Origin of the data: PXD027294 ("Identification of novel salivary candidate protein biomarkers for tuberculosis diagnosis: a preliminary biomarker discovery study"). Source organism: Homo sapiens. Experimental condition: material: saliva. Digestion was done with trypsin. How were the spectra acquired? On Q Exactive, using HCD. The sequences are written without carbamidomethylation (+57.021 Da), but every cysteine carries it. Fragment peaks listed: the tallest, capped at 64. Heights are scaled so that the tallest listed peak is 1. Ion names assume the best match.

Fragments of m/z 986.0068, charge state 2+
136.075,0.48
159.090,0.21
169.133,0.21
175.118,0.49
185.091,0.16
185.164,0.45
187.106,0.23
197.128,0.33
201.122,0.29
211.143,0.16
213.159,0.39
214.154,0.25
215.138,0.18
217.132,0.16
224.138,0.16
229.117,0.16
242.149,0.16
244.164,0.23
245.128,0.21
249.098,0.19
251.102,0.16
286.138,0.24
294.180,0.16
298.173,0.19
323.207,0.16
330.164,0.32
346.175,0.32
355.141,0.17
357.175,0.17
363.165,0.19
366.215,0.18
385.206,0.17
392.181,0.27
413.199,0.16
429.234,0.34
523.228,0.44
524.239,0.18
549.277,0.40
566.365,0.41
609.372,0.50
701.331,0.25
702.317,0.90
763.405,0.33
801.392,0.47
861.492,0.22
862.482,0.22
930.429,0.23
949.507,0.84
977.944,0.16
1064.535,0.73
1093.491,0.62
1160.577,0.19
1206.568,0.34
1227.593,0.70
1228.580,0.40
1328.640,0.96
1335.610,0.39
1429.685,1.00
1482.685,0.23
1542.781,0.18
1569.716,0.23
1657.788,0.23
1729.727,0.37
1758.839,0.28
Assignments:
175.118 y1
549.277 y4
763.405 y6
862.482 y7
949.507 y8
1064.535 y9
1227.593 y10
1328.640 y11
1429.685 y12
1542.781 y13
1657.788 y14
1758.839 y15
213.159 b2
429.234 b4
185.164 a2
330.164 internal-TDL
136.075 immonium Y
159.090 immonium W
Suggested sequence: LVTDLTTYDSVTISWTR, near certain
PTMs: none | Matched intensity: 41% | Backbone bonds with an ion: 12 of 16 | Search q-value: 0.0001 | Termini: one end was not made by the enzyme | Residues whose order the peaks leave open: L1-V2, T12-I13, S14-T16